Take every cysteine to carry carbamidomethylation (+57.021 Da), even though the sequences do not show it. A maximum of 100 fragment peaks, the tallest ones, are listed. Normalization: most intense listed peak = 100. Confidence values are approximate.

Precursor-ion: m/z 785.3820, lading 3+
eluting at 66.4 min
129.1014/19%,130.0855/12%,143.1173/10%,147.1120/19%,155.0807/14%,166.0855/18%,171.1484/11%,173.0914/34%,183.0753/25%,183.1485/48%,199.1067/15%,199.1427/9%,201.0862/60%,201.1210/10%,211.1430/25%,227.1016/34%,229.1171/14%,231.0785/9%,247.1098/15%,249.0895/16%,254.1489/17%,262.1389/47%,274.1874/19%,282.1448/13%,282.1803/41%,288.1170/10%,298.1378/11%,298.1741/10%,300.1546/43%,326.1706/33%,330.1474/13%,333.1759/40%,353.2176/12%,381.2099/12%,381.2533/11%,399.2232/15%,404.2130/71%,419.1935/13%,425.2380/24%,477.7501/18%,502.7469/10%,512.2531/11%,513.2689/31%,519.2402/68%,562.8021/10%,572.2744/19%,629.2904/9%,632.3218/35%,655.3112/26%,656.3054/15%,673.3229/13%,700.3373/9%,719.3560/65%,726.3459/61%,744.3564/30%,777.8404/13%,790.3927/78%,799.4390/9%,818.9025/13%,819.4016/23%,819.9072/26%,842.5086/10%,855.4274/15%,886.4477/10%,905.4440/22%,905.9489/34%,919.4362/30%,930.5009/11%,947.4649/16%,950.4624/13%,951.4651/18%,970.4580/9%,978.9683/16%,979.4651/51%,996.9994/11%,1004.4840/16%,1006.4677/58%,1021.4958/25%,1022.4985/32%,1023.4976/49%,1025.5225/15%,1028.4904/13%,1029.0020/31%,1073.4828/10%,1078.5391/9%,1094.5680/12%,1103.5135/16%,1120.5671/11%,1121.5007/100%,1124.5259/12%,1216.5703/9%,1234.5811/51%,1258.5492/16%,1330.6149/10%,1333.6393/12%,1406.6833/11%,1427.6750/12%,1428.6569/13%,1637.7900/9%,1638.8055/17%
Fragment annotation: -
Candidates, best first: not identified
Precursor neutral mass: 2353.124 Da

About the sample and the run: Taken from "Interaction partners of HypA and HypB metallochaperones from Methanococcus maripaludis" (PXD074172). The sample was taken from Methanococcus maripaludis. Sample details: material: Strep-Tactin affinity-purified protein complexes. enzyme=trypsin. Data acquired on Orbitrap Fusion Lumos.